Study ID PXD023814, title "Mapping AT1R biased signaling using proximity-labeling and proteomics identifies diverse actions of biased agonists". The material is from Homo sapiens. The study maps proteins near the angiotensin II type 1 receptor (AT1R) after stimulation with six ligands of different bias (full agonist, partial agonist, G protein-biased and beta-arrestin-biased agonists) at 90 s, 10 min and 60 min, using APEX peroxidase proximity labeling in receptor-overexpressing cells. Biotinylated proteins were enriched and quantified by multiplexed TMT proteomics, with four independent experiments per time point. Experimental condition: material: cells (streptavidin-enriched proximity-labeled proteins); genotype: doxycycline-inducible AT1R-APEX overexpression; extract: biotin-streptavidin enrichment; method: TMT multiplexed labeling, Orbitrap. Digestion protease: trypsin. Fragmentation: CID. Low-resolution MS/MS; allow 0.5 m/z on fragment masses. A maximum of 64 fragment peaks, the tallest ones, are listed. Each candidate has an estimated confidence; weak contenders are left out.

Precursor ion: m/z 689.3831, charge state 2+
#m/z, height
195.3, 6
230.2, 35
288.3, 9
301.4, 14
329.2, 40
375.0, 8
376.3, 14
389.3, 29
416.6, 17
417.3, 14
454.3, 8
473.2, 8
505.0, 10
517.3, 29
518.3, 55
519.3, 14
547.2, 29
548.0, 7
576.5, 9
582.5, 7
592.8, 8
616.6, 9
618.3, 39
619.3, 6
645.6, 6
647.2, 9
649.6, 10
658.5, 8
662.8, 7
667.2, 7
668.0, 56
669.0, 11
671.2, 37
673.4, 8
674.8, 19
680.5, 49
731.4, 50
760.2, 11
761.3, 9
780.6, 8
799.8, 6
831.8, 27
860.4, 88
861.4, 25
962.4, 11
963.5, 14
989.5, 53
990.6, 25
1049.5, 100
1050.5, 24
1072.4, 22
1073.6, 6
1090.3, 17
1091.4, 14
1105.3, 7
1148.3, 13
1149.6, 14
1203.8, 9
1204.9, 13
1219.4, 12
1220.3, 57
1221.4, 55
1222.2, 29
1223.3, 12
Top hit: (tmt)-VSMALEETLR
How sure: very high
Chemical formula: C56[13C]4H105N14[15N]O19S; Calculated monoisotopic mass: 1376.7536 Da; Cleavages seen: 8 of 9; Protein match: Centrosome-associated protein ALMS1 (ALMS1, Q8TCU4); Position in protein: 2370-2379; Stretches of unproven order: L9-R10
Ions assigned: 288.3 y(2), 329.2 b(1), 389.3 y(3), 518.3 y(4), 547.2 b(3), 618.3 b(4), 619.3 b(4) M+1, 647.2 y(5), 680.5 p-H2O++, 731.4 b(5), 860.4 b(6), 861.4 b(6) M+1, 962.4 y(8), 989.5 b(7), 990.6 b(7) M+1, 1049.5 y(9), 1050.5 y(9) M+1